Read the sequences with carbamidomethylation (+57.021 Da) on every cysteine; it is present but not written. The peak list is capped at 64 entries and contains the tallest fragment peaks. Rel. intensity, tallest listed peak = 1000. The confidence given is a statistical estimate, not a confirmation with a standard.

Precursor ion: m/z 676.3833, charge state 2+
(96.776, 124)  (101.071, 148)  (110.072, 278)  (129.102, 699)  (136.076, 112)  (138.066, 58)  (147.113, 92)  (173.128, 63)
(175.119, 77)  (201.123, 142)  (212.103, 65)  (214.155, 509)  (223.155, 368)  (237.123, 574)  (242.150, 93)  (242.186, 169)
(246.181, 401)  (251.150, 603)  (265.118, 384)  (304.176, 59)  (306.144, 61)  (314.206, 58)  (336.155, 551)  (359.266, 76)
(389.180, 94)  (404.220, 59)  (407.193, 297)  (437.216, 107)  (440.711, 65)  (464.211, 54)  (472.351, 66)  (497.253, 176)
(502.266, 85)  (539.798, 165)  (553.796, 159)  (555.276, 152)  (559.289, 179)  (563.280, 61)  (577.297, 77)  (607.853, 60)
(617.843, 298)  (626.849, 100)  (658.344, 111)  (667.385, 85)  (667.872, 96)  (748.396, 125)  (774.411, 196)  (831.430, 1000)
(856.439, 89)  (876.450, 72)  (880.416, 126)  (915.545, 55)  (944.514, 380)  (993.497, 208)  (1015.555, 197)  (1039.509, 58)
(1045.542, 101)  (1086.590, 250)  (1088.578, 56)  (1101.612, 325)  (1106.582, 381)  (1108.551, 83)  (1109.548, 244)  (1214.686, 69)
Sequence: HLADKEADILKV
How sure: very strong, 99%
Mods: none; Precursor mass error: +1.0 ppm; Explained intensity: 32%; Bond coverage: 7 of 11; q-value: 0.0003; Observed mass: 1350.752 Da; Residues the ladder does not order: A3-D4, K5-D8
Peaks accounted for: 110.072 immonium H; 223.155 a(2)+; 246.181 y(2)+; 251.150 b(2)+; 304.176 b(3)-H2O+; 359.266 y(3)+; 437.216 b(4)+; 440.711 b(8)++; 472.351 y(4)+; 497.253 b(9)++; 553.796 b(10)++; 607.853 y(11)++; 617.843 b(11)++; 667.872 parent-NH3++; 880.416 b(8)+; 915.545 y(8)+; 993.497 b(9)+; 1088.578 b(10)-H2O+; 1101.612 y(10)+; 1106.582 b(10)+

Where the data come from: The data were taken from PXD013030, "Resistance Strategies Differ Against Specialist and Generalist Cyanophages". Sample details: organism: Synechococcus; treatment: cyanophage infection. Proteolytic enzyme: trypsin. MS instrument: Q Exactive | fragmentation: HCD.